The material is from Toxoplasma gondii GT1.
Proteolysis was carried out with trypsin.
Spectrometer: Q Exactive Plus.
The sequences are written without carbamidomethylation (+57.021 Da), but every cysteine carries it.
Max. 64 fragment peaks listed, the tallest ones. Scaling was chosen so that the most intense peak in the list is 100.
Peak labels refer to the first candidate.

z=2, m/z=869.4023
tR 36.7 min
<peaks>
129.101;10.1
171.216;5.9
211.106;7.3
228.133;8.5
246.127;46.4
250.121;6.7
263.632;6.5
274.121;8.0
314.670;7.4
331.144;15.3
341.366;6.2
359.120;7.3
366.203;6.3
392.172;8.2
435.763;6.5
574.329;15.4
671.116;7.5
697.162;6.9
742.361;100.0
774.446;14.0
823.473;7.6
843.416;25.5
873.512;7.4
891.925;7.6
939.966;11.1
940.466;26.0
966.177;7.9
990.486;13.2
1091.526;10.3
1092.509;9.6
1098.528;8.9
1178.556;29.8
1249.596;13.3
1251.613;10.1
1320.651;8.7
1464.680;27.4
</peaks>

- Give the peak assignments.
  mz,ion
392.172,y3
742.361,y7
843.416,y8
990.486,y9
1091.526,y10
1178.556,y11
1249.596,y12
1320.651,y13
1464.680,y15
274.121,b2
331.144,b3
246.127,a2

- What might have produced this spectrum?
  CLGSAASTFTPGPVCGR
Probability correct: 0.99

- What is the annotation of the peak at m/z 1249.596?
  For m/z 1249.596, the assignment is y12: the last 12 residues (ASTFTPGPVCGR), charge 1+.

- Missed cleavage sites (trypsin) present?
  Missed cleavages: none.

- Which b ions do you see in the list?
  b2 and b3.